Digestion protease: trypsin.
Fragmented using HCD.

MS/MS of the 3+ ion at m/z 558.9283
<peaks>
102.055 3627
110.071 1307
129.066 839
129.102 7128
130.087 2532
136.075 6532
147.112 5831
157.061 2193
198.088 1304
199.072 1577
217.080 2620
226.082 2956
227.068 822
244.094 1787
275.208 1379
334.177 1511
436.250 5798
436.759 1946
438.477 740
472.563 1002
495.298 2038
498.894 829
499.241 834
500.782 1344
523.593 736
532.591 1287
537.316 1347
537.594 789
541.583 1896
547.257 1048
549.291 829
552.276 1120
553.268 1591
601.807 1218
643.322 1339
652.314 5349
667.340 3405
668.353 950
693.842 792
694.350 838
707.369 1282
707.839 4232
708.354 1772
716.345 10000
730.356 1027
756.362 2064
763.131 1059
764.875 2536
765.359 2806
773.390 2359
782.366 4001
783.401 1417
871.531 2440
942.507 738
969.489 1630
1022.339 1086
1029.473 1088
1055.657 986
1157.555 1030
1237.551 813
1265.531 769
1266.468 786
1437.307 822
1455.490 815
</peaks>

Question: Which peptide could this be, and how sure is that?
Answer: (ac)-SNQTRTYDGDGYKK, 0.99

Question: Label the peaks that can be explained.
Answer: 102.055 = a1, 129.102 = y1-H2O, 130.087 = y1-NH3, 136.075 = imm Y, 147.112 = y1, 226.082 = b2-H2O, 227.068 = b2-NH3, 244.094 = b2, 275.208 = y2, 334.177 = y6²⁺, 495.298 = y4, 643.322 = y11-H2O²⁺, 652.314 = y11²⁺, 667.340 = y6, 707.839 = y12-NH3²⁺, 716.345 = y12²⁺, 730.356 = b6, 782.366 = y7